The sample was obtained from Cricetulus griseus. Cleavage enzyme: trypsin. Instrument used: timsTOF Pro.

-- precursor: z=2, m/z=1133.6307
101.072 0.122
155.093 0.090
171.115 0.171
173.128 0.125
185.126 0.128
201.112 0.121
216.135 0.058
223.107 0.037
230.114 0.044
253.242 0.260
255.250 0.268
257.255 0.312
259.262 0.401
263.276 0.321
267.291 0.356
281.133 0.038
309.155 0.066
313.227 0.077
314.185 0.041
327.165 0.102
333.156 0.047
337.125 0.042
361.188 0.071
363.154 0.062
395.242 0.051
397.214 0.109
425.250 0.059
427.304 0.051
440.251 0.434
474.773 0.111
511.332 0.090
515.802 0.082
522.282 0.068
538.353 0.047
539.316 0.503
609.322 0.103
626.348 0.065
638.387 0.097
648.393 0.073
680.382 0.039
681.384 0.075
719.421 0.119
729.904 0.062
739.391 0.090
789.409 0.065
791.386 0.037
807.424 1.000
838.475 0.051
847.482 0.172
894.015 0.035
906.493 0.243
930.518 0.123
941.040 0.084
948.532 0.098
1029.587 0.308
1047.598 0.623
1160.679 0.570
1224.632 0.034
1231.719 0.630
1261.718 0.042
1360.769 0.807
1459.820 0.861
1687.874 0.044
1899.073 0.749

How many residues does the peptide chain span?
Peptide length = 18 residues.

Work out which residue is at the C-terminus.
The residue is tyrosine (Y).

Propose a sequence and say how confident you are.
[TMTpro]-ETLAQTVLAEVPTQLVSY (99%)

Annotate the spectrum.
101.072 imm(Q); 185.126 int LA; 230.114 int QT; 309.155 int PTQ-18; 327.165 int PTQ; 440.251 int PTQL; 539.316 int PTQLV; 609.322 y5; 626.348 int PTQLVS; 648.393 b3; 719.421 b4; 789.409 y7-18; 807.424 y7; 847.482 b5; 906.493 y8; 930.518 b6-18; 948.532 b6; 1029.587 b7-18; 1047.598 b7; 1160.679 b8; 1231.719 b9; 1360.769 b10; 1459.820 b11; 1899.073 b15

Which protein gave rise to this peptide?
Copine-1 (LOC100756430, A0A9J7H1G1), residues 1421 to 1438.